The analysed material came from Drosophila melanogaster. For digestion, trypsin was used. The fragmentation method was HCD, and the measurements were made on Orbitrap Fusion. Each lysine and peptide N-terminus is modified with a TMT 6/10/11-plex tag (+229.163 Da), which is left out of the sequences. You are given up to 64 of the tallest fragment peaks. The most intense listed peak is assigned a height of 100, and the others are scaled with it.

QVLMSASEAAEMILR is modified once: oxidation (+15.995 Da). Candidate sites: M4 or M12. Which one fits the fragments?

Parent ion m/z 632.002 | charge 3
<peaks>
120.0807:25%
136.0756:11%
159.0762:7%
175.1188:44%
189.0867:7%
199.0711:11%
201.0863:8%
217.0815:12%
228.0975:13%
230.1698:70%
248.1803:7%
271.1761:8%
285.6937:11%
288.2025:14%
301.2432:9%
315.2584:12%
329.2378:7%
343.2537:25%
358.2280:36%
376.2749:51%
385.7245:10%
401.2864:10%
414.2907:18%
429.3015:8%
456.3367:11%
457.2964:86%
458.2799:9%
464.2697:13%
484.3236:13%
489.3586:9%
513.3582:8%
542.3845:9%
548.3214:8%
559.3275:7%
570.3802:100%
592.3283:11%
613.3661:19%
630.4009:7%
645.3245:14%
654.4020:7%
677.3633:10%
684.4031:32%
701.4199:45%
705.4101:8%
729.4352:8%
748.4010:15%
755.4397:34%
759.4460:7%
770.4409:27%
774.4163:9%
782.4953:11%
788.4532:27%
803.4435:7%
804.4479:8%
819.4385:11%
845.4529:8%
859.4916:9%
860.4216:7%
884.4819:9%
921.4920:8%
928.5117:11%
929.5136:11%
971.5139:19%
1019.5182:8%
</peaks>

M12 fits b4+ at 701.4199, y6+ at 748.4010 and b5+ at 788.4532; the alternative, M4, fails to. Modification site M12, peptide QVLMSASEAAEM[Oxidation]ILR.

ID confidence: very high, 99%
Fragment matches:
  570.3802 b3+
  457.2964 b2+
  230.1698 intact tag
  701.4199 b4+
  175.1188 y1+
  358.2280 b1+
  755.4397 y7-CH4SO+
  684.4031 y6-CH4SO+
  770.4409 b5-H2O+
  788.4532 b5+
  971.5139 y9-CH4SO+
  613.3661 y5-CH4SO+
  748.4010 y6+
  288.2025 y2+
  484.3236 y4-CH4SO+
  217.0815 int. SE
  929.5136 b7-H2O+ 13C
  199.0711 int. SE-H2O
  819.4385 y7+
  928.5117 b7-H2O+
  677.3633 y5+
  401.2864 y3+
  884.4819 y8-CH4SO+
  542.3845 a3+
  859.4916 b6+
  548.3214 y4+
  429.3015 a2+
  201.0863 int. EA
  271.1761 y2-NH3+
  189.0867 int. SE-CO
  159.0762 int. SA